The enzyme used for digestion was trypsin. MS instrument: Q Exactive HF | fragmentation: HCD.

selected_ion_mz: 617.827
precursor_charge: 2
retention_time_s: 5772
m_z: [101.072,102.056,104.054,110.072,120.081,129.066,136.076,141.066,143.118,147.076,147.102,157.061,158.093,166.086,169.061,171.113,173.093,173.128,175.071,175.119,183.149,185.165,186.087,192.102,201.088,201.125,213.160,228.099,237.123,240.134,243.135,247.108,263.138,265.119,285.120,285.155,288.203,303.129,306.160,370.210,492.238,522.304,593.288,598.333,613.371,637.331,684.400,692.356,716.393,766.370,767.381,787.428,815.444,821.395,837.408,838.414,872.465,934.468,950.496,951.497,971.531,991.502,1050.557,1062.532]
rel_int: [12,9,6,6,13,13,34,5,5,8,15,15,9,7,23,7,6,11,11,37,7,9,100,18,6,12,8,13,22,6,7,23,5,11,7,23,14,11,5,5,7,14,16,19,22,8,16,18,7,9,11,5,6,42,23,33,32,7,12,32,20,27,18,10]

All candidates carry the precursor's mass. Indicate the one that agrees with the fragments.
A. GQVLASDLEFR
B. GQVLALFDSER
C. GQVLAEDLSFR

Candidate C. Matching the b and y ions to the spectrum gives 6 for A, 6 for B and 8 for C.

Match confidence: 0.99
Fragment matches:
mz,ion
101.072,Imm-Q
102.056,Imm-E
120.081,Imm-F
158.093,a2
169.061,b2-NH3
175.119,y1
186.087,b2
285.155,b3
522.304,y4
637.331,y5
766.370,y6
837.408,y7
950.496,y8
Probably co-isolated: YTVGMAPVELR, 2+, precursor 618.33. Ions: b2 265.119, y2 288.203, y5 613.371, y6 684.400, y7 815.444, y8 872.465, y9 971.531